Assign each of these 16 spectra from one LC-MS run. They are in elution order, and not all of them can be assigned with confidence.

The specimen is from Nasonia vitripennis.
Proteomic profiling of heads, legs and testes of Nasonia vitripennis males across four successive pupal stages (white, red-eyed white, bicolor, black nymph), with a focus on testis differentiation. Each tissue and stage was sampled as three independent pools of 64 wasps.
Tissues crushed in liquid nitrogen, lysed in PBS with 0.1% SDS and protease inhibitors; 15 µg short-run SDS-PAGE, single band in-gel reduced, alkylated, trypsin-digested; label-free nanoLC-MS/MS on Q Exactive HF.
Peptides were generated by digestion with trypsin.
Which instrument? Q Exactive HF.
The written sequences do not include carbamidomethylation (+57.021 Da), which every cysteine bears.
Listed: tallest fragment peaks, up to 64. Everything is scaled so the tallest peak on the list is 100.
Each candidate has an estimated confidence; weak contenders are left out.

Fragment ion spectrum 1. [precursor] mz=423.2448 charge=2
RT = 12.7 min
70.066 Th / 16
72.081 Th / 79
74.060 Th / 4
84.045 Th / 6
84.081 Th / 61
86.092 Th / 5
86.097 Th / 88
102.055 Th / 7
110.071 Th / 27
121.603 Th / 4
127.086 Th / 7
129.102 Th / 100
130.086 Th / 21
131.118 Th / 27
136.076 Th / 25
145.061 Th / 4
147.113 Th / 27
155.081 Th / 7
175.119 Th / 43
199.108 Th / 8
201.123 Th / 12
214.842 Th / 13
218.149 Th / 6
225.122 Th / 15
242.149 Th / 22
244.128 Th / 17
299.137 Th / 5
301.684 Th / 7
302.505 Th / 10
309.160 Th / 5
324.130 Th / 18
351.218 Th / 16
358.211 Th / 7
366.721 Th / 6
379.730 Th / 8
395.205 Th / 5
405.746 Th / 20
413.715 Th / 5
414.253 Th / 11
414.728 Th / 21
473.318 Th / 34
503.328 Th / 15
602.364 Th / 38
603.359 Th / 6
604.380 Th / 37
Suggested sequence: DKELRGK
Est. probability: 0.40
Other possibilities: SGVEGLKR - 0.30
The fragments do not clearly separate these candidates.
Fragment assignments (best match):
  147.113 y1
  473.318 y4
  602.364 y5
  301.684 y5(2+)
  244.128 b2
  129.102 y1-H2O
  130.086 y1-NH3
  414.728 precursor-NH3(2+)
  84.045 imm. E-H2O
  84.081 imm. K-NH3
  86.097 imm. L/I
  102.055 imm. E

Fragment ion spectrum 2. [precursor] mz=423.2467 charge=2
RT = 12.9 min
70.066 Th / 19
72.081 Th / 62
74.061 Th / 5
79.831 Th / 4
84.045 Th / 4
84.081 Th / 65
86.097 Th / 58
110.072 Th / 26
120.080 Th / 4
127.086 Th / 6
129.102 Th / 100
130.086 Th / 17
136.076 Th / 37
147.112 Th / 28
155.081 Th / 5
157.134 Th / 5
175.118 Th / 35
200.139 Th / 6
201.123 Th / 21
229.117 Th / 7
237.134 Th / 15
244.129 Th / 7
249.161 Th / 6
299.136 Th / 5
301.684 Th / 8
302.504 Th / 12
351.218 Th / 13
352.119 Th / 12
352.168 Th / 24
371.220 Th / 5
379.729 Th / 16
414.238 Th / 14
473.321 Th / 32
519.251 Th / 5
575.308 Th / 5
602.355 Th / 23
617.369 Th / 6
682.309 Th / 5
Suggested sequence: SGVEGLKR
Est. probability: 0.80
Fragment assignments:
  175.118 y1
  473.321 y4
  602.355 y5
  301.684 y5(2+)
  351.218 y6(2+)
  379.729 y7(2+)
  244.129 b3
  371.220 y7-NH3(2+)
  414.238 precursor-H2O(2+)
  72.081 imm. V
  84.045 imm. E-H2O
  84.081 imm. K-NH3
  86.097 imm. L/I

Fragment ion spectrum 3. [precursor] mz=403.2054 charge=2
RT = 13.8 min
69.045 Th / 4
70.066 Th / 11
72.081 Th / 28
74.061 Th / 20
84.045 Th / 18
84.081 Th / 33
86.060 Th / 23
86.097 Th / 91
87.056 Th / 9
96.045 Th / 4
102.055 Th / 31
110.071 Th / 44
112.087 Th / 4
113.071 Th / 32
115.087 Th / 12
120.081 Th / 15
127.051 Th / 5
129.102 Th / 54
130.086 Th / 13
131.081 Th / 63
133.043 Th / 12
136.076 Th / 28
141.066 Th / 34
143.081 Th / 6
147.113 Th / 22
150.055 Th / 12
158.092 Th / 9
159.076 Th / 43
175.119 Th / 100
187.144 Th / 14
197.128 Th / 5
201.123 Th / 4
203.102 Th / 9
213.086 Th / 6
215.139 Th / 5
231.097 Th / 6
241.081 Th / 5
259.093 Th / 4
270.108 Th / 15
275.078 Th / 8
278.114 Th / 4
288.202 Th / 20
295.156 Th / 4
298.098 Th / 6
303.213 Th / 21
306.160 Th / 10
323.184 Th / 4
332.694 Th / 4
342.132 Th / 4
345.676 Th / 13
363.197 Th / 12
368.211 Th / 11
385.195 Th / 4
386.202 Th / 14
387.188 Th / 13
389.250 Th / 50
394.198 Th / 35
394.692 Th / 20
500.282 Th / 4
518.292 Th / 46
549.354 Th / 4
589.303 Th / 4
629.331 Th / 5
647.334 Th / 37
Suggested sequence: GTEETLR
Est. probability: 0.90
Fragment assignments:
  175.119 y1
  288.202 y2
  389.250 y3
  518.292 y4
  647.334 y5
  159.076 b2
  158.092 y1-NH3
  500.282 y4-H2O
  141.066 b2-H2O
  270.108 b3-H2O
  131.081 a2
  394.198 precursor-H2O(2+)
  394.692 precursor-NH3(2+)
  187.144 TL-CO internal
  197.128 TL-H2O internal
  203.102 TE-CO internal
  213.086 TE-H2O internal
  215.139 TL internal
  231.097 TE internal
  241.081 EE-H2O internal
  259.093 EE internal
  74.061 imm. T
  84.045 imm. E-H2O
  86.097 imm. L/I
  102.055 imm. E
  112.087 imm. R-NH3

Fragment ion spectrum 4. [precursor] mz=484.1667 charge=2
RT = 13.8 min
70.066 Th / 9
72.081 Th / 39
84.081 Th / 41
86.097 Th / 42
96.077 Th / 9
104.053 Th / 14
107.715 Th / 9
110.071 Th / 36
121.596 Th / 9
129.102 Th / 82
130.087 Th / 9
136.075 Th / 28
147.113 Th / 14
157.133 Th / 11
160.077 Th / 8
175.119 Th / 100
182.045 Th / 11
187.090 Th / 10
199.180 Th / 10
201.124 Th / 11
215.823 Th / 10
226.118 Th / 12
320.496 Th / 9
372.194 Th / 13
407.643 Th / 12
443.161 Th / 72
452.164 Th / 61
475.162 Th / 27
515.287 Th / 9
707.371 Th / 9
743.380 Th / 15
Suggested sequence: no peptide assigned

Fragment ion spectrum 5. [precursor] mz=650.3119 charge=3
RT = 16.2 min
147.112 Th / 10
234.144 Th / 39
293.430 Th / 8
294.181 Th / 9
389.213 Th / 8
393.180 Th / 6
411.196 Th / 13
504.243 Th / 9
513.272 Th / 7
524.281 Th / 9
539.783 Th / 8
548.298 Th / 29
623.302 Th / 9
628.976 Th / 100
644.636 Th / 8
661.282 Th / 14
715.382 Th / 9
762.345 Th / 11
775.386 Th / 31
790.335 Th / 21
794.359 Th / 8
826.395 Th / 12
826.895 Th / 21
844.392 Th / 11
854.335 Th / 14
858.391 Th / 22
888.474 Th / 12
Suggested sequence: RM[Oxidation]EYEEPQRPPSAQSK
Est. probability: 0.80
Fragment assignments:
  147.112 y1
  234.144 y2
  548.298 y10(2+)
  854.335 b6
  794.359 b13(2+)
  858.391 b14(2+)
  539.783 y10-NH3(2+)
  790.335 b6-CH4SO
  628.976 precursor-CH4SO(3+)
  644.636 precursor-NH3(3+)

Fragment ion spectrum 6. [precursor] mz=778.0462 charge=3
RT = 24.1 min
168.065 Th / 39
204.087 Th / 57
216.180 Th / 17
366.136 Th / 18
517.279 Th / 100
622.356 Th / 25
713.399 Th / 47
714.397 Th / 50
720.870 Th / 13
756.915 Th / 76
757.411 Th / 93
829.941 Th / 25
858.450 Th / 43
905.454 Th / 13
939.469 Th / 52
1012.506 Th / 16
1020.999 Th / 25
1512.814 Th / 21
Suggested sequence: unidentified

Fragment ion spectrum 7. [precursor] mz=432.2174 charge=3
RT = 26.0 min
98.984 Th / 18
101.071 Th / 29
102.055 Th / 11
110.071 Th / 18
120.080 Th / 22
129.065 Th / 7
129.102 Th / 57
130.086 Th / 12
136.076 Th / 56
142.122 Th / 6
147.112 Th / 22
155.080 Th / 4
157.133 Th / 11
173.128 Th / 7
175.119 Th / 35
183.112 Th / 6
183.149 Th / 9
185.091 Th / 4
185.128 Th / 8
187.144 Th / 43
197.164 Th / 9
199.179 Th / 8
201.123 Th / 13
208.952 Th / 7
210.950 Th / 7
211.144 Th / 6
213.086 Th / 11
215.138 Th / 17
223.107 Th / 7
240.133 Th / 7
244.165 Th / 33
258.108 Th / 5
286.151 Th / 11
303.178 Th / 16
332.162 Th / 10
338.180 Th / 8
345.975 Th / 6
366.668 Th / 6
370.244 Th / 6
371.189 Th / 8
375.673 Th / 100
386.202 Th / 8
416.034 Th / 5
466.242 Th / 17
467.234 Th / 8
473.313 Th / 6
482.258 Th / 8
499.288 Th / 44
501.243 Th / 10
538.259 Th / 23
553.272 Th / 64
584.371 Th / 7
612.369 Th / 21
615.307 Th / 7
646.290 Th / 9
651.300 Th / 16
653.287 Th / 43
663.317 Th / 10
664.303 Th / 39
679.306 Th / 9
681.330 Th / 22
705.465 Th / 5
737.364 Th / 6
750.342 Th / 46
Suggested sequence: no confident match
Several fragments fit a peptide of similar m/z: KQELLQSYQR, charge 3, m/z 431.57; its peaks: y1 175.119, y2 303.178, b3 386.202, y3 466.242, b4 499.288, y4 553.272, b5 612.369, y5 681.330

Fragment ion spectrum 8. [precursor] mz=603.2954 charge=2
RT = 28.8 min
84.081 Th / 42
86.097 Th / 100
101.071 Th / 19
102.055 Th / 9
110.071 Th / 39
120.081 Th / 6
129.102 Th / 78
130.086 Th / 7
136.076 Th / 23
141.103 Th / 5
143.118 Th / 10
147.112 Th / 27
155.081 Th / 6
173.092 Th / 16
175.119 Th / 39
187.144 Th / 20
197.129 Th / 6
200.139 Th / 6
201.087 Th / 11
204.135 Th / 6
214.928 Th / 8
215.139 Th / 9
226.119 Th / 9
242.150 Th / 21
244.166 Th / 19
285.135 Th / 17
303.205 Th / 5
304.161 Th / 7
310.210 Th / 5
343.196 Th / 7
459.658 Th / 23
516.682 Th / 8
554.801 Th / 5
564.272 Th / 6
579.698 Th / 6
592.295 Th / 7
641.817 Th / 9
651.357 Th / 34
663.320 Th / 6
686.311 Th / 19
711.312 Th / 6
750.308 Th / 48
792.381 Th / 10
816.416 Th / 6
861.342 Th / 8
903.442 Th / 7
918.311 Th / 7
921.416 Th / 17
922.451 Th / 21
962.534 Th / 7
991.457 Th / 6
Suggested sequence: ITIQPM[Oxidation]SDER
Est. probability: 0.65
Fragment assignments:
  175.119 y1
  304.161 y2
  750.308 y6
  991.457 y8
  215.139 b2
  686.311 y6-CH4SO
  861.342 y7-NH3
  197.129 b2-H2O
  310.210 b3-H2O
  187.144 a2
  343.196 TIQ internal
  86.097 imm. L/I
  101.071 imm. Q
  102.055 imm. E

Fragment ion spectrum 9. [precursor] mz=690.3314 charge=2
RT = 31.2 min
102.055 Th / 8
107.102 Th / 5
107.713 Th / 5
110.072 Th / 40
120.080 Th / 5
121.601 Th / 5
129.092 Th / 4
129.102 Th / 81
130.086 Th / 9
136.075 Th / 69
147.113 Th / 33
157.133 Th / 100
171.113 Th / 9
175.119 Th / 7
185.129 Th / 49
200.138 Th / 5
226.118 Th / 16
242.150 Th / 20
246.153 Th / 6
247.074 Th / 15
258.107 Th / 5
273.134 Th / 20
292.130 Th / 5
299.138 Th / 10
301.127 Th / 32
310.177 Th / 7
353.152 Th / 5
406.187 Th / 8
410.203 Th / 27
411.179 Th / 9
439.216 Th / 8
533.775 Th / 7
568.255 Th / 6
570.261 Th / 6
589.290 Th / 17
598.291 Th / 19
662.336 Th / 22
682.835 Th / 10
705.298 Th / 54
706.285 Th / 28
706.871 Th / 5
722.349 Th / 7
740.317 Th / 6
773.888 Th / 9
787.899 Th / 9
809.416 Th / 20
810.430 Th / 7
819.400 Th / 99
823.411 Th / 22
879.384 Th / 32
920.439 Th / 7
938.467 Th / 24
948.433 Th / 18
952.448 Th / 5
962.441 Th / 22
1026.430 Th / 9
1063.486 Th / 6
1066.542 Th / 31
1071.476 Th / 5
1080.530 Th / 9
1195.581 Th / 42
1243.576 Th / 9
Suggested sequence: unassigned

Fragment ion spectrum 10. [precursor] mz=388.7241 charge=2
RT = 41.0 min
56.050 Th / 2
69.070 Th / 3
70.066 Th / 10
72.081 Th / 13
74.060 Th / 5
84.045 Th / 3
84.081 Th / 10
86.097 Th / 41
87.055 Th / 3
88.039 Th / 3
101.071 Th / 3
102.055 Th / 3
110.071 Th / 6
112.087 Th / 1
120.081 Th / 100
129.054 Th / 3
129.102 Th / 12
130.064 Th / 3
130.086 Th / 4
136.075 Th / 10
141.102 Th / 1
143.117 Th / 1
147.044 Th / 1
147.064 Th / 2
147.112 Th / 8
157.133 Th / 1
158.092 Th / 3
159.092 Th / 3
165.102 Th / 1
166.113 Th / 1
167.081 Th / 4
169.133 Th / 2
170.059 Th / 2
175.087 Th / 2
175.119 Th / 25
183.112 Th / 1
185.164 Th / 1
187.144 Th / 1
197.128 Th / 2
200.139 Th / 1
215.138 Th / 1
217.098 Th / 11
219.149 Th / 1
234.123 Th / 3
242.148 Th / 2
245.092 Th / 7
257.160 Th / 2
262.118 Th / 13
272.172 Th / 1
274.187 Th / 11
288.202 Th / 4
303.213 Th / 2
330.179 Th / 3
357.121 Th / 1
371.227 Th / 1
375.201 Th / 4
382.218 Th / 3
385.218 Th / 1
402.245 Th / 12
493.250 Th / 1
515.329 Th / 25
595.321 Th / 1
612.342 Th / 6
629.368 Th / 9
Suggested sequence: not identified

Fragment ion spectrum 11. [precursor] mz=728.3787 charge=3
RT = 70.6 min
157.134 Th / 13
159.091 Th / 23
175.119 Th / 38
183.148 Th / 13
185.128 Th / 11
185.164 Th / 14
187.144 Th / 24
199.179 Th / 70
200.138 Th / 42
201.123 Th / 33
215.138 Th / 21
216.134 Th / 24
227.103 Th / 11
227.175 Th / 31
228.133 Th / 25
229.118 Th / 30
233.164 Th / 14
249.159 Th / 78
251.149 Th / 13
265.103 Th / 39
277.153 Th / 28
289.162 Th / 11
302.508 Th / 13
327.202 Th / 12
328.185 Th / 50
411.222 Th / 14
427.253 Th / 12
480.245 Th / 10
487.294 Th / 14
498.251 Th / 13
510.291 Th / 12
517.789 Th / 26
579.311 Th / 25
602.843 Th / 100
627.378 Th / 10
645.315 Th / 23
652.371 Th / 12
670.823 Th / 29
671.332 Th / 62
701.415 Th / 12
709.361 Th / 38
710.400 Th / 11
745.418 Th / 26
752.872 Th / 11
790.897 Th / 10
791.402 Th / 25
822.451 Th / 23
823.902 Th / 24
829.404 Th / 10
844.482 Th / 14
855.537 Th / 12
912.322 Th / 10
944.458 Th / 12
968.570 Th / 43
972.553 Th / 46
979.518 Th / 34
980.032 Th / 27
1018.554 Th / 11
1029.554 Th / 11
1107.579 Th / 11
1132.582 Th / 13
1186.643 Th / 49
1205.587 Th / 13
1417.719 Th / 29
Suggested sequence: YILGGVYPYQGVTNHFQVK
Est. probability: 0.50
Other possibilities: DLYRASREGFLVSSDQALR - 0.05
The fragments do not clearly separate these candidates.
Fragment assignments (best match):
  1029.554 y9
  579.311 y10(2+)
  1417.719 y12
  709.361 y12(2+)
  790.897 y13(2+)
  277.153 b2
  249.159 a2

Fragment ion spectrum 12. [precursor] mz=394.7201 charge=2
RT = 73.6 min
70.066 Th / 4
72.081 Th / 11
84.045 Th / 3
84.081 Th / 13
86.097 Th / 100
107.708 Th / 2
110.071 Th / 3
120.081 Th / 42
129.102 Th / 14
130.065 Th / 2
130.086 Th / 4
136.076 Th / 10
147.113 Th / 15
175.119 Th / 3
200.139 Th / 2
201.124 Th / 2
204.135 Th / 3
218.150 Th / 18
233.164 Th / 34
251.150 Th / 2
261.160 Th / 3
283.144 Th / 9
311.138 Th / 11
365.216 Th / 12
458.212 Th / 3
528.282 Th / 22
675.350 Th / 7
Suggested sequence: none found

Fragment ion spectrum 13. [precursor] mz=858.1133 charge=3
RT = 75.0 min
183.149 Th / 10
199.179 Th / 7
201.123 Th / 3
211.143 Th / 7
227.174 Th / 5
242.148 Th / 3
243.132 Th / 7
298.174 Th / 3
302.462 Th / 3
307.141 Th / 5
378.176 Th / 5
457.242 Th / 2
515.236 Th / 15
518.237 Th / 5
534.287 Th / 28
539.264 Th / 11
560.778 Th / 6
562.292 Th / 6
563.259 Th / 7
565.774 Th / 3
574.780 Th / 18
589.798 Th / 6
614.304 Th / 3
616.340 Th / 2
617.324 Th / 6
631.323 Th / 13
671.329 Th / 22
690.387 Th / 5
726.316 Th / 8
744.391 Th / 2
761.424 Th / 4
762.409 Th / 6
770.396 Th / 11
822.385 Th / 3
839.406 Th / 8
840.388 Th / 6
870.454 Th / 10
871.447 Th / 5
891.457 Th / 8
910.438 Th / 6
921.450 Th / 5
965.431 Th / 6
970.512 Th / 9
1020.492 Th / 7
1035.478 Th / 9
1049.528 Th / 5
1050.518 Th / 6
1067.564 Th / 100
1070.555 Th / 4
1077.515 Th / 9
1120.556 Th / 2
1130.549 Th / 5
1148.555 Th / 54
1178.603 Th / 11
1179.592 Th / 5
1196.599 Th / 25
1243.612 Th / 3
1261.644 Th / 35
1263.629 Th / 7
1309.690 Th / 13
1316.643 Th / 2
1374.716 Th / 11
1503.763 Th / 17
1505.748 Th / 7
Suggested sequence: no peptide assigned

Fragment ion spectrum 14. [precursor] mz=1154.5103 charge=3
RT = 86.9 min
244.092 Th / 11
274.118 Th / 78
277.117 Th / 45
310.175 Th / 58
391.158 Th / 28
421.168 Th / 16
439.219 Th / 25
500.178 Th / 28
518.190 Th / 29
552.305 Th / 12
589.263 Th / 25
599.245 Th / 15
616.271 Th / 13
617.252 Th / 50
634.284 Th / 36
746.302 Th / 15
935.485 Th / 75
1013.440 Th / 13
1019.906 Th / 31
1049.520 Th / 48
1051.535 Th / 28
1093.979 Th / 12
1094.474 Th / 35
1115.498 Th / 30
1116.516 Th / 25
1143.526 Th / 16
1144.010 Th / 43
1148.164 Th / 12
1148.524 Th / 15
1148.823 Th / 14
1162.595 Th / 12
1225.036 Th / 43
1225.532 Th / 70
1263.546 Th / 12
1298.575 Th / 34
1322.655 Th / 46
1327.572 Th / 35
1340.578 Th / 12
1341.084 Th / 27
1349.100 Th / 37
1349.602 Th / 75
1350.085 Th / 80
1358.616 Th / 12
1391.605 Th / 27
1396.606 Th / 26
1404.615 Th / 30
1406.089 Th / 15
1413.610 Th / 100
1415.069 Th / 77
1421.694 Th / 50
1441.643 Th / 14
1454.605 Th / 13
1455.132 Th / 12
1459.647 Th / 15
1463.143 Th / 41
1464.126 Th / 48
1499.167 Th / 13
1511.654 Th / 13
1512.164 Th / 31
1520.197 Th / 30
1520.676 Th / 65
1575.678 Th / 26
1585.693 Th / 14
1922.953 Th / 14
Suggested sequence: no reliable match

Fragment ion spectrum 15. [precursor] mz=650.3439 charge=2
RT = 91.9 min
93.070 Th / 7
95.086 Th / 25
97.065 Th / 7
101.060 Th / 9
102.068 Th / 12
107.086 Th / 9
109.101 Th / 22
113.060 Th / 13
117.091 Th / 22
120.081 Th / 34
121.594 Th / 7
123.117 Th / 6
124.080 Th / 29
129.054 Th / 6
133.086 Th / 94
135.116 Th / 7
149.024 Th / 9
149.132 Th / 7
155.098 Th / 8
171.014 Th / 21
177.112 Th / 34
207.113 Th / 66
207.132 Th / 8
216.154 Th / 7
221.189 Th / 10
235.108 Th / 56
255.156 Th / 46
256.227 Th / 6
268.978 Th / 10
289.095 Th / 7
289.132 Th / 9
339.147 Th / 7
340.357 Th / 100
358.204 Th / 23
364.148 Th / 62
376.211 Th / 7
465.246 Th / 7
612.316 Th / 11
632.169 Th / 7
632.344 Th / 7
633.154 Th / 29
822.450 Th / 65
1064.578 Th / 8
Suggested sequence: none found
Several fragments fit a peptide of similar m/z: SFELPIFGNFK, charge 2, m/z 649.84; its peaks: b2 235.108, b3 364.148, y4 465.246, y5 612.316, y7 822.450, y9 1064.578

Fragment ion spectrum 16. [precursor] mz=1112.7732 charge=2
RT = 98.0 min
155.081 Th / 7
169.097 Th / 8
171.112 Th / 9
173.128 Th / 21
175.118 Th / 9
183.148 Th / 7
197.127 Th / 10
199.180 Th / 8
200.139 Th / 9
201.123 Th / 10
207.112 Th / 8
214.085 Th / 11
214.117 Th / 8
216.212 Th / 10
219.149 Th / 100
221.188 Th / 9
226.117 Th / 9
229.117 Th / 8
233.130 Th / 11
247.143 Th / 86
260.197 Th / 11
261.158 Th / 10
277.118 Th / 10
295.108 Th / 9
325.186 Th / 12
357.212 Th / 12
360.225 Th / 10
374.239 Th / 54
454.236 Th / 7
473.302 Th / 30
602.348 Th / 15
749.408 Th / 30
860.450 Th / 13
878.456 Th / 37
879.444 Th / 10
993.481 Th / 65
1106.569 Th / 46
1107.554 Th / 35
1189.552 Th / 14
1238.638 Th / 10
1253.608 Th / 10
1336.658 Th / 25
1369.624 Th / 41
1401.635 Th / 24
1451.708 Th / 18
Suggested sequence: unknown